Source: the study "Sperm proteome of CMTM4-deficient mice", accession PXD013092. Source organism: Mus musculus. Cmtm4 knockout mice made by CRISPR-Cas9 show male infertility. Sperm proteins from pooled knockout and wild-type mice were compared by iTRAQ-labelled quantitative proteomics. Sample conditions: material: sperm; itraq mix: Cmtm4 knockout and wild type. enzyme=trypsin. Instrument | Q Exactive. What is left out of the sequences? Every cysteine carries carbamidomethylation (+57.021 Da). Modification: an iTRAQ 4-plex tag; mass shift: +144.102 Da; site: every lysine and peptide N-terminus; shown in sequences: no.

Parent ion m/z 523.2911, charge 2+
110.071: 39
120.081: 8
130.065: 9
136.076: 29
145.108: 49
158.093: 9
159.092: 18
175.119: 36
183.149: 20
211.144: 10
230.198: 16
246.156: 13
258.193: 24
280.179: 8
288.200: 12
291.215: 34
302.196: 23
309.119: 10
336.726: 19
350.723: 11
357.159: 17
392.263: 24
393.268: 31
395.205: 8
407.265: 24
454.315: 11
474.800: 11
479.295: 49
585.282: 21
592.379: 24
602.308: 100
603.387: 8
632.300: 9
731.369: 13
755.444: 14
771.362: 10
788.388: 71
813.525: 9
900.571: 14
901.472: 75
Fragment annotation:
intact tag 145.11
y1-NH3 158.09
imm W 159.09
y1 175.12
a1 230.20
y2 246.16
b1 258.19
int(PMQ) 357.16
y5-NH3 585.28
y5 602.31
y6-NH3 771.36
y6 788.39
Candidate peptides: {"LWPMQAR": "confident, 98%"}
PTMs: only the fixed ones | Chemical formula: C45[13C]3H76N13[15N]O10S | Intensity explained: 41% | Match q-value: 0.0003 | From protein: Ubiquitin carboxyl-terminal hydrolase 7 (Usp7, Q6A4J8) | Residues: 623-629 | Organism: Mus musculus | Measured neutral mass: 1044.568 Da